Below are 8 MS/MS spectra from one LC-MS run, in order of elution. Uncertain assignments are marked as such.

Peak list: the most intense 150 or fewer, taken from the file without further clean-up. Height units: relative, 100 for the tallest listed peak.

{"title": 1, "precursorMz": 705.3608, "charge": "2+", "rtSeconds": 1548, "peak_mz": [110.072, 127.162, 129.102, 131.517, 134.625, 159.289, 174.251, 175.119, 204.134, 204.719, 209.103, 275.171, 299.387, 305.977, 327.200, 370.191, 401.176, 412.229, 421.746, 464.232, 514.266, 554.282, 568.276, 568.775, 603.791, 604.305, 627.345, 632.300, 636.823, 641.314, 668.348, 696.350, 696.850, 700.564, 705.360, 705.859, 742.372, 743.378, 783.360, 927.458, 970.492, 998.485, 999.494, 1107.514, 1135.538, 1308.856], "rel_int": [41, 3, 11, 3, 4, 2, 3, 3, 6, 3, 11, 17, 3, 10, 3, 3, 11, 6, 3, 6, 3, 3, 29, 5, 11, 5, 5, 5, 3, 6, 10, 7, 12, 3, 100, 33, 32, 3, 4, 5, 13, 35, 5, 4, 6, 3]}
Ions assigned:
204.134,y(2) +GK
275.171,y(3) +A
412.229,y(4) +H
668.348,y(7) +NAA
783.360,y(8) +N(deam)
401.176,b(3) +RED
514.266,b(4) +L
627.345,b(5) +L
742.372,b(6) +N(deam)
927.458,b(8) +NA
464.232,b(8)^2
998.485,b(9) +A
1135.538,b(10) +H
568.276,b(10)^2
603.791,b(11)^2 +A
632.300,b(12)^2 +G
129.102,y(1)-H2O
554.282,y(11)-NH3^2
970.492,a(9)
696.350,parent-H2O^2
696.850,parent-NH3^2
705.360,parent^2
209.103,int(AH)
110.072,immonium H
568.775,b(10)^2 isotope
705.859,parent^2 isotope
743.378,b(6) isotope
999.494,b(9) isotope
Assignment: REDLLN(deam)NAAHAGK (prob. 99%)

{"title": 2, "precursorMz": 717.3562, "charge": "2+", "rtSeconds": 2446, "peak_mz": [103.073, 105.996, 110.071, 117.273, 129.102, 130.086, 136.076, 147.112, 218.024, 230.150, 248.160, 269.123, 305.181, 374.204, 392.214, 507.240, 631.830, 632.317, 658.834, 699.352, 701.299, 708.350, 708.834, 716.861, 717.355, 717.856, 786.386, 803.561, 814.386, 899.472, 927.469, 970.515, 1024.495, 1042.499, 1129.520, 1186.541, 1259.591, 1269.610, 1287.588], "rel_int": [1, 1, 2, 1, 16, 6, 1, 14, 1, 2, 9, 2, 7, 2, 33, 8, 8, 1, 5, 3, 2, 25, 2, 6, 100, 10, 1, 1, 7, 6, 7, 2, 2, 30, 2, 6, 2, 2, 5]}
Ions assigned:
147.112,y(1) +K
248.160,y(2) +T
305.181,y(3) +G
392.214,y(4) +S
507.240,y(5) +D
631.830,y(11)^2
701.299,b(5)
814.386,b(6) +L
927.469,b(7) +I
1042.499,b(8) +D
1129.520,b(9) +S
1186.541,b(10) +G
1287.588,b(11) +T
129.102,y(1)-H2O
130.086,y(1)-NH3
230.150,y(2)-H2O
374.204,y(4)-H2O
1024.495,b(8)-H2O
786.386,a(6)
899.472,a(7)
708.350,parent-H2O^2
708.834,parent-NH3^2
717.355,parent^2
717.856,parent^2 isotope
Assignment: (ac)-ERVC(cam)NLIDSGTK (prob. 55%)

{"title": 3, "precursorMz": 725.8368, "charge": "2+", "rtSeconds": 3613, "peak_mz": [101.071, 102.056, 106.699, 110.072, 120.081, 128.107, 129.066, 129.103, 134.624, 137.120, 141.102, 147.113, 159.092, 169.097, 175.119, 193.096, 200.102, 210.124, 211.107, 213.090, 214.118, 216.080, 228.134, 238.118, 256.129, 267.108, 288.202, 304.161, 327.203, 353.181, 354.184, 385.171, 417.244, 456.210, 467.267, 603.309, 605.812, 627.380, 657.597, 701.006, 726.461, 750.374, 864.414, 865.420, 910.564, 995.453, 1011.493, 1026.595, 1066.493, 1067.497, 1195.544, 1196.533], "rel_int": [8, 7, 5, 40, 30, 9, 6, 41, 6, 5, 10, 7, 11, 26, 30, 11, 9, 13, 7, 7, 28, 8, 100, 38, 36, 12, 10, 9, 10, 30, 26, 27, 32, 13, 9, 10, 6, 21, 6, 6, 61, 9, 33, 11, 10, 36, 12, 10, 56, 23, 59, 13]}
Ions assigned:
175.119,y(1) +R
304.161,y(2) +E
417.244,y(3) +I
603.309,y(5) +AD
750.374,y(6) +F
864.414,y(7) +N
995.453,y(8) +M
1066.493,y(9) +A
1195.544,y(10) +E
256.129,b(2) +(ac)-NV
385.171,b(3) +E
456.210,b(4) +A
238.118,b(2)-H2O
129.066,a(1)
228.134,a(2)
102.056,immonium E
120.081,immonium F
865.420,y(7) isotope
1067.497,y(9) isotope
Assignment: (ac)-NVEAMNFADIER (prob. 75%)

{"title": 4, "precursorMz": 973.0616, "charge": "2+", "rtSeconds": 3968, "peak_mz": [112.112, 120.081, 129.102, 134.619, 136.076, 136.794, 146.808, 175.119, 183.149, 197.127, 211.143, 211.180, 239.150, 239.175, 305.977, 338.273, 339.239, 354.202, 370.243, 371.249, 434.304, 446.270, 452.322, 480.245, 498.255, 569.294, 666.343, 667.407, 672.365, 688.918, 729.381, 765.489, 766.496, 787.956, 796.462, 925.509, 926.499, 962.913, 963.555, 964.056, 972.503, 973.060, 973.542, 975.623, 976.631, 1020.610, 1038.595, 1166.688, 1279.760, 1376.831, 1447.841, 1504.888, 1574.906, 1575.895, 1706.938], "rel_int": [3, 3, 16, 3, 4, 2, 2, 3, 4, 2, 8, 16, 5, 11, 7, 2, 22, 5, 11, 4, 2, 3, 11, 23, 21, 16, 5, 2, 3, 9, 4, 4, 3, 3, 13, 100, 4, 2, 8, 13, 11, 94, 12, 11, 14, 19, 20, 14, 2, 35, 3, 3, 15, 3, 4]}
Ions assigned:
175.119,y(1) +R
446.270,y(4) +TLG
672.365,y(6) +PE
729.381,y(7) +G
925.509,y(9) +PV
1038.595,y(10) +I
1166.688,y(11) +K
1279.760,y(12) +I
1376.831,y(13) +P
688.918,y(13)^2
1447.841,y(14) +A
1504.888,y(15) +G
796.462,y(16)^2 +S
1706.938,y(17) +D
239.175,b(2) +(+26)-VL
354.202,b(3) +D
498.255,b(5) +SG
569.294,b(6) +A
666.343,b(7) +P
1020.610,b(10) +IKI
1574.906,y(16)-NH3
787.956,y(16)-NH3^2
480.245,b(5)-H2O
211.180,a(2)
964.056,parent-H2O^2
973.060,parent^2
183.149,int(PI-CO)
197.127,int(PV)
211.143,int(PI)
339.239,int(PIK)
452.322,int(PIKI)
Assignment: (+26)-VLDSGAPIKIPVGPETLGR (prob. 85%)

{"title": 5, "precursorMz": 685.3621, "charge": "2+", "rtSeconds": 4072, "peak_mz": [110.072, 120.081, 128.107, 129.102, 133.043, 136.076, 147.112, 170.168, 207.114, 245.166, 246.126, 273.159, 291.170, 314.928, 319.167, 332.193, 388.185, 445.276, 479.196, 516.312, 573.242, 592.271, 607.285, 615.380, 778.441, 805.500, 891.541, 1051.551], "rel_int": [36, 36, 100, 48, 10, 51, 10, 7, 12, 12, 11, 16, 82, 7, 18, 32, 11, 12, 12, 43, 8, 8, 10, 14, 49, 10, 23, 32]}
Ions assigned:
147.112,y(1) +K
332.193,y(3) +GQ
445.276,y(4) +I
516.312,y(5) +A
615.380,y(6) +V
778.441,y(7) +Y
891.541,y(8) +I
1051.551,y(9) +C(cam)
319.167,b(2) +(ac)-LY
479.196,b(3) +C(cam)
592.271,b(4) +I
129.102,y(1)-H2O
128.107,a(1)
291.170,a(2)
133.043,immonium C(cam)
136.076,immonium Y
Assignment: (ac)-LYC(cam)IYVAIGQK (prob. 85%)

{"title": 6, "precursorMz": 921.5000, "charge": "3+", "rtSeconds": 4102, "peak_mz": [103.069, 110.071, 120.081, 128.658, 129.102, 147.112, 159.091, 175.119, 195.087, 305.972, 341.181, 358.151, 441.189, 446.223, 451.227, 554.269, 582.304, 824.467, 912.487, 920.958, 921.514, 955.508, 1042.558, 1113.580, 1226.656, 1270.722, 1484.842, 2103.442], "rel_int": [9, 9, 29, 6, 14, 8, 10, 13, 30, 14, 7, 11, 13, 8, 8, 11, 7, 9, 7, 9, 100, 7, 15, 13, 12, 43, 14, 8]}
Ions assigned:
147.112,y(1) +K
955.508,y(8)
1042.558,y(9) +S
1113.580,y(10) +A
1226.656,y(11) +L
341.181,b(3) +KPD
582.304,b(11)^2
129.102,y(1)-H2O
120.081,immonium F
Assignment: KPDPNIKNNAASEGVLASFFNSLLSK as its M+1 isotope (prob. 85%)

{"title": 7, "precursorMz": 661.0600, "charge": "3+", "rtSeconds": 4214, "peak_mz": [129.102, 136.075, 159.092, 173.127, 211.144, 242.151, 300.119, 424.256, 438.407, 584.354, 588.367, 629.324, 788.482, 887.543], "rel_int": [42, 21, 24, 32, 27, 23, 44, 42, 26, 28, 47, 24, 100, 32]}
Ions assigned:
588.367,y(6)
788.482,y(8) +SI
887.543,y(9) +V
584.354,b(5)
129.102,y(1)-H2O
211.144,int(IP)
242.151,int(IGA)
300.119,int(PSD)
159.092,immonium W
Assignment: WKVGIPSDPLVSIGALISK as its M+1 isotope (prob. 60%)

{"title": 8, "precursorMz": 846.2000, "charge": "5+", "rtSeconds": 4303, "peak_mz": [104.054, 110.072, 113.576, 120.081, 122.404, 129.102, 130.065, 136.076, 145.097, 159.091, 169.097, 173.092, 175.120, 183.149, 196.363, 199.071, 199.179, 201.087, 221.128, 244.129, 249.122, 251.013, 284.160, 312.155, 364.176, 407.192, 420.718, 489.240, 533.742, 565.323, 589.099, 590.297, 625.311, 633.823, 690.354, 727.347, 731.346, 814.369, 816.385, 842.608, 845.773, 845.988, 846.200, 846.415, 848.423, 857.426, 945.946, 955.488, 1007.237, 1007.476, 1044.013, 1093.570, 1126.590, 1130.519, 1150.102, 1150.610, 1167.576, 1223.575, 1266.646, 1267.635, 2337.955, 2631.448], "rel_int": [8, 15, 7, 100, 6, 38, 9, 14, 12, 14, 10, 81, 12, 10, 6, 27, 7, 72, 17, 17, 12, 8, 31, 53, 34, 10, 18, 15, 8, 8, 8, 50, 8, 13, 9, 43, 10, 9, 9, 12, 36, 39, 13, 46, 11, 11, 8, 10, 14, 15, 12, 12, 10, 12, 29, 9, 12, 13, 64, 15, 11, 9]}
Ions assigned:
175.120,y(1) +R
489.240,y(4) +ANE
590.297,y(5) +T
727.347,y(6) +H
364.176,y(6)^2
420.718,y(7)^2 +I
814.369,y(14)^2
1130.519,y(20)^2
201.087,b(2) +AE
1223.575,b(11)
533.742,y(9)-H2O^2
173.092,a(2)
221.128,int(TF-CO)
244.129,int(DK)
249.122,int(TF)
104.054,immonium M
110.072,immonium H
120.081,immonium F
159.091,immonium W
Assignment: AEMDQILHGLDKVAEEWAQGTFKLNSNDEDIHTANER as its M+2 isotope (prob. 70%) / AEMDQ(deam)ILHGLDKVAEEWAQGTFKLNSNDEDIHTANER as its M+1 isotope (prob. 15%)
The extra dalton could be deamidation or an isotope peak.

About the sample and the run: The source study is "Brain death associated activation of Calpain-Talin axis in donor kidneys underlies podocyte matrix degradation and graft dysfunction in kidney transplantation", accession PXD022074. Species: Homo sapiens. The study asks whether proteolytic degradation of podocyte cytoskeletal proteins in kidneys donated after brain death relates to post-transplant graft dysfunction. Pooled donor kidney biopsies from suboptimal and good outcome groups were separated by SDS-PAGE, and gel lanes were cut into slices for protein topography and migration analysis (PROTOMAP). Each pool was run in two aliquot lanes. Sample details: run type: fraction series; material: kidney cortex biopsy, pooled; fraction: gel slice 13. Proteins were subjected to digestion with trypsin. Acquisition was done on Q Exactive HF.